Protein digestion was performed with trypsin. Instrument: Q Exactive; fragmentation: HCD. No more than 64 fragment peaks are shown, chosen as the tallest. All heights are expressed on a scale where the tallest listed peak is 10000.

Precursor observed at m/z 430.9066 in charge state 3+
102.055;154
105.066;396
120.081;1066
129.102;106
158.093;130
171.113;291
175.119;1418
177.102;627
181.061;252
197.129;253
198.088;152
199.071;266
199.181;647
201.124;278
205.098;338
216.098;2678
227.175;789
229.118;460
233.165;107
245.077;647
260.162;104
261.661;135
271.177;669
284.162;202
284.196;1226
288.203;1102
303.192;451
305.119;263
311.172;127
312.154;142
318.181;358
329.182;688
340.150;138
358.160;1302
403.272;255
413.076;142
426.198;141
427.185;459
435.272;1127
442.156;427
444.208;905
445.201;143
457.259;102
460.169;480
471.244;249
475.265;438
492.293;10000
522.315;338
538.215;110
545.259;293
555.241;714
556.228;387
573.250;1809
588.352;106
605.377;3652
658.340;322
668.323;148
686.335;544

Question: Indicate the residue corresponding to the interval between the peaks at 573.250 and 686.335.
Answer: Observed 113.085, residue mass 113.084, matched to leucine or isoleucine (L/I).

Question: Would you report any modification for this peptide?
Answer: No, none to report.

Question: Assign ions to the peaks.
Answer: 175.119 = y1+ +R | 288.203 = y2+ +L | 435.272 = y3+ +F | 492.293 = y4+ +G | 605.377 = y5+ +L | 303.192 = y5++ | 216.098 = b2+ +SQ | 329.182 = b3+ +I | 444.208 = b4+ +D | 573.250 = b5+ +E | 686.335 = b6+ +I | 158.093 = y1-NH3+ | 271.177 = y2-NH3+ | 475.265 = y4-NH3+ | 588.352 = y5-NH3+ | 198.088 = b2-H2O+ | 199.071 = b2-NH3+ | 311.172 = b3-H2O+ | 312.154 = b3-NH3+ | 426.198 = b4-H2O+ | 427.185 = b4-NH3+ | 555.241 = b5-H2O+ | 556.228 = b5-NH3+ | 668.323 = b6-H2O+ | 545.259 = a5+ | 658.340 = a6+ | 171.113 = int(LG) | 177.102 = int(GF-CO) | 199.181 = int(IL-CO) | 201.124 = int(ID-CO) | 205.098 = int(GF) | 227.175 = int(IL) | 229.118 = int(ID) | 245.077 = int(DE) | 284.196 = int(ILG) | 318.181 = int(LGF) | 340.150 = int(IDE-H2O) | 358.160 = int(IDE) | 471.244 = int(IDEI) | 102.055 = immonium E | 120.081 = immonium F

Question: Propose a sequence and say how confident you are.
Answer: SQIDEILGFLR
Confidence in the match: 0.99

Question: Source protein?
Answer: Triosephosphate isomerase (PSYICH_LOCUS10982, A0A9P0GCX0), residues 24 to 34.

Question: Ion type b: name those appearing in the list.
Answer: b2, b3, b4, b5 and b6.